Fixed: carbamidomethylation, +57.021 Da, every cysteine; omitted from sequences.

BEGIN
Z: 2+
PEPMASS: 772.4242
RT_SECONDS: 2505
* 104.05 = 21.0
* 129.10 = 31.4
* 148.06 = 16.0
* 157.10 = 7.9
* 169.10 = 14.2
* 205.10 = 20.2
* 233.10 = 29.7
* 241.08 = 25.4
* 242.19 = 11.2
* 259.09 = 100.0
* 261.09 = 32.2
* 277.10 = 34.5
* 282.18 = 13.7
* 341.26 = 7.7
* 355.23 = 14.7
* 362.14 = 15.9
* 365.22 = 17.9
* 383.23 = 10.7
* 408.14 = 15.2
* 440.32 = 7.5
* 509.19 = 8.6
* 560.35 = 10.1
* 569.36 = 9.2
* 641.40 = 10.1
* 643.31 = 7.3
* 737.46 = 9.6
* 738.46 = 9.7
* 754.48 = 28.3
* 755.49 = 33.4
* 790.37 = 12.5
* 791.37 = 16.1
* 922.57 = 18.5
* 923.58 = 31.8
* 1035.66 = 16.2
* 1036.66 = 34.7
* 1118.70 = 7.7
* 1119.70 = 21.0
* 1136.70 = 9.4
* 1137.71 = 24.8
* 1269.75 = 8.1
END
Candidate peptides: {"IKVVSNLPAITMEE": "99%"}
Formula: C68H118N16O22S; Monoisotopic mass: 1542.8327 Da; Intensity explained: 62%; Bonds covered: 10 of 13; From protein: U3 small nucleolar ribonucleoprotein protein MPP10 (MPHOSPH10, O00566); Precursor neutral mass: 1542.834 Da; Order taken from the database: I1-K2, S5-N6, P8-A9
Fragment assignments: {"y2-H2O": 259.09, "y2": 277.10, "internal-ME": 261.09, "internal-TM": 233.10, "b7": 754.48, "imm M": 104.05, "internal-TM-CO": 205.10, "b9": 922.57, "b10": 1035.66, "y1": 148.06, "internal-TME": 362.14, "y3": 408.14, "internal-PA": 169.10, "internal-LPA": 282.18, "y7": 790.37, "b2": 242.19, "internal-PAIT": 383.23, "b6": 641.40, "b7-NH3": 737.46, "b11": 1136.70, "y4": 509.19, "b11-H2O": 1118.70, "b3": 341.26, "b4": 440.32, "internal-PAITME": 643.31}

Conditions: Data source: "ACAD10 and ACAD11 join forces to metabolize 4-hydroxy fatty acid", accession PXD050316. The sample was sourced from Homo sapiens. Conditions of this sample: material: cell lysate affinity pull-down; extract: anti-HA pull-down. The protease used was Glu-C. How were the spectra acquired? On Orbitrap Fusion Lumos, using HCD.